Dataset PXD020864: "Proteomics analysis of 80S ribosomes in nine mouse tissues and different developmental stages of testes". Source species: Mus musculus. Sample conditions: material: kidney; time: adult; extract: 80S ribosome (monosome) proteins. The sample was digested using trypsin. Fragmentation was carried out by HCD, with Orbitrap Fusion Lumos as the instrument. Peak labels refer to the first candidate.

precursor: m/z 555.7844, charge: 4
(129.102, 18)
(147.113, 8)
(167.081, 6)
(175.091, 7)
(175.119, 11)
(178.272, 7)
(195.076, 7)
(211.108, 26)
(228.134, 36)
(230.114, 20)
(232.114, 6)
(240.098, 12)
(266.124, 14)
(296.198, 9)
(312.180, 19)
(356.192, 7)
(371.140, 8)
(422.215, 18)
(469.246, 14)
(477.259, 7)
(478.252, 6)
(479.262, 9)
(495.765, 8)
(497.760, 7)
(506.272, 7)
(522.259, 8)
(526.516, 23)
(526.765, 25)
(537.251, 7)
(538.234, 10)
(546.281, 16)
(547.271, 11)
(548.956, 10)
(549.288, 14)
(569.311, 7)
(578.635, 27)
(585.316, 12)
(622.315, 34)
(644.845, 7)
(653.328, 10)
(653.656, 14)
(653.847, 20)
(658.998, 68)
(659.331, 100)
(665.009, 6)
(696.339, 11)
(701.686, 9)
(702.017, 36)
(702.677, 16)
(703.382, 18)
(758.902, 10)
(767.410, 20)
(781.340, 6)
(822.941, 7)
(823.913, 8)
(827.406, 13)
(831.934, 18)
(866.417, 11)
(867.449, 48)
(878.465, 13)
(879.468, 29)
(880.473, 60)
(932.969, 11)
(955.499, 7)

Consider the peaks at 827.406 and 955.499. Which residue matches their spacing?
The distance between the peaks is 128.093, which fits the residue mass of lysine (K), 128.095.

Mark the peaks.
[(867.449, "y14++"), (228.134, "b2+"), (622.315, "y15+++"), (578.635, "y14+++"), (211.108, "b2-NH3+"), (653.847, "y10++"), (767.410, "y12++"), (312.180, "y2+"), (831.934, "y13++"), (703.382, "y11++"), (469.246, "y7-H2O++"), (827.406, "y6+"), (585.316, "y9++"), (932.969, "y15++"), (175.119, "y1+"), (758.902, "y12-NH3++"), (356.192, "b3+"), (644.845, "y10-H2O++"), (569.311, "y4+"), (955.499, "y7+"), (478.252, "y7++"), (665.009, "y16+++")]

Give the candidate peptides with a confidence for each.
VQQMAEQVHTLKEEKEHR [high]

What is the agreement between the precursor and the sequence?
The calculated m/z equals 555.7852; accordingly, the error equals -1.4 ppm.